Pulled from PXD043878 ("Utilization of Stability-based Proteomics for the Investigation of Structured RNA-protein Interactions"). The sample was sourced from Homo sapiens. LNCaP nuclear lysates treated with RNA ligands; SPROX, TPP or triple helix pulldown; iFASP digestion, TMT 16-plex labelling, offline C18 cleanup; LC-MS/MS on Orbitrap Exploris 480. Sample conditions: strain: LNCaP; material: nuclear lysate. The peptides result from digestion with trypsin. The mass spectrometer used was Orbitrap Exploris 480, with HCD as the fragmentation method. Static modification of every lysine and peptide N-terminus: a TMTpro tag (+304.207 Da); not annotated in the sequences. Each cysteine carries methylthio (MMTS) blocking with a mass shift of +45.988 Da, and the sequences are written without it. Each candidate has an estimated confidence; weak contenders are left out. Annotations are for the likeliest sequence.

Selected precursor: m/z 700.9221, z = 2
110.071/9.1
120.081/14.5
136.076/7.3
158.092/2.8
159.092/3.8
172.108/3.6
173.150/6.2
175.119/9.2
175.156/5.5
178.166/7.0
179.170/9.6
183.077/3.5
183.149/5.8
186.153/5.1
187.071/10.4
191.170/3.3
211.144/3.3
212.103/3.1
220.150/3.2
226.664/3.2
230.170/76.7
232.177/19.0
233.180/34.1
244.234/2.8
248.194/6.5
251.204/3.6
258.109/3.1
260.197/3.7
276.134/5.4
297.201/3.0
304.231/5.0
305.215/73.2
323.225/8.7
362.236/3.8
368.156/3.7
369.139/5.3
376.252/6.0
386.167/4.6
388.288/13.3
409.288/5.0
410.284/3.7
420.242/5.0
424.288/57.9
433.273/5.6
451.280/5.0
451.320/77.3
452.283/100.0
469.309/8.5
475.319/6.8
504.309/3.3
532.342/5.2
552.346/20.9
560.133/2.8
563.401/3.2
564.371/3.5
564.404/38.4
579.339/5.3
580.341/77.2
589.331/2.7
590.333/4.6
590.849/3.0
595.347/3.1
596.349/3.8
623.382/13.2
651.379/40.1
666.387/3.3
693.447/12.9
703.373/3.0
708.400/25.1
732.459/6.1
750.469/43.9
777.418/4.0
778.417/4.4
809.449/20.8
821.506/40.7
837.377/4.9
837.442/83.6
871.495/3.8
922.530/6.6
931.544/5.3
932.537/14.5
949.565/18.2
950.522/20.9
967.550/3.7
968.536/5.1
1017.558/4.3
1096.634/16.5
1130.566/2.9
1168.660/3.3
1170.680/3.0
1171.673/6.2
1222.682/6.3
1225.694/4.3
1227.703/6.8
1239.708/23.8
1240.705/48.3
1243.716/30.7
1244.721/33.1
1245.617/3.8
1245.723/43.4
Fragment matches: imm. F 120.081, GE internal 187.071, AGE internal 258.109, intact tag 305.215, QAGE internal 386.167, a1 424.288, y1 451.320, b1 452.283, a2 552.346, y2 564.404, b2 580.341, a3 623.382, b3 651.379, y3 693.447, b4 708.400, y4-H2O 732.459, y4 750.469, a5 809.449, y5 821.506, b5 837.442, a6 922.530, y6-NH3 932.537, y6 949.565, b6 950.522
Proposed peptides:
  FQAGELK, 0.99
Modifications: only the fixed ones
Theoretical neutral mass: 1399.8320 Da
Mass error: -1.7 ppm
Matched intensity: 56%
Backbone bonds with an ion: 6 of 6
Species: Homo sapiens
Specificity: one end was not made by the enzyme